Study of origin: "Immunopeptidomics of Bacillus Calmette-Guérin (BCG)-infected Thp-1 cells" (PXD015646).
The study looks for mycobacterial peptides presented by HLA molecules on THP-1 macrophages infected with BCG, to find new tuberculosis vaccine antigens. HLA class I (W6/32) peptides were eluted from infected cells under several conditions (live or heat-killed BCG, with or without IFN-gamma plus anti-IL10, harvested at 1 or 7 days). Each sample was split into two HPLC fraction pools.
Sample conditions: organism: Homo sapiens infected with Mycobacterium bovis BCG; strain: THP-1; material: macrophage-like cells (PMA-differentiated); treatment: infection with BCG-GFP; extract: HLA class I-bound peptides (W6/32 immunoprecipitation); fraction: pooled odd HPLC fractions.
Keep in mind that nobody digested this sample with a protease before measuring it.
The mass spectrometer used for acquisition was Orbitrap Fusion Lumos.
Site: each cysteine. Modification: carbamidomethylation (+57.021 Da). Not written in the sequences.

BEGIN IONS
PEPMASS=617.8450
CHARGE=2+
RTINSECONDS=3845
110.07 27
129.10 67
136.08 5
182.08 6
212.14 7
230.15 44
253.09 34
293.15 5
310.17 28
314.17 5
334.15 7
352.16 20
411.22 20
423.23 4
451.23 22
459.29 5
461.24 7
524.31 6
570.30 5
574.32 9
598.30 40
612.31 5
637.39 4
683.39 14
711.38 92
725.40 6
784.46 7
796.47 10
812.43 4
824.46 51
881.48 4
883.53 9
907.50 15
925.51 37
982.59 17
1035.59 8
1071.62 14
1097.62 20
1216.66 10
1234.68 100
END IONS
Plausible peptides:
#1 HDVVFLITKY (firm, 99%)
Modifications: none | Molecular formula: C60H91N13O15 | Matched intensity: 85% | Backbone bonds with an ion: 9 of 9 | Protein match: Clathrin heavy chain 1 (CLTC, Q00610) | Protein positions: 270-279 | Measured neutral mass: 1233.675 Da | Order not fixed by the main ion series: none
Explained peaks: Imm-H 110.07 | Imm-Y 136.08 | y1 182.08 | int(TK-H2O) 212.14 | int(TK) 230.15 | b2 253.09 | y2-NH3 293.15 | y2 310.17 | int(DVV) 314.17 | b3-H2O 334.15 | b3 352.16 | y3 411.22 | a4 423.23 | b4 451.23 | int(VVFL) 459.29 | int(DVVF) 461.24 | y4 524.31 | a5 570.30 | b5 598.30 | y5 637.39 | a6 683.39 | b6 711.38 | y6 784.46 | a7 796.47 | b7 824.46 | y7 883.53 | b8-H2O 907.50 | b8 925.51 | y8 982.59 | b9-H2O 1035.59 | y9 1097.62 | p 1234.68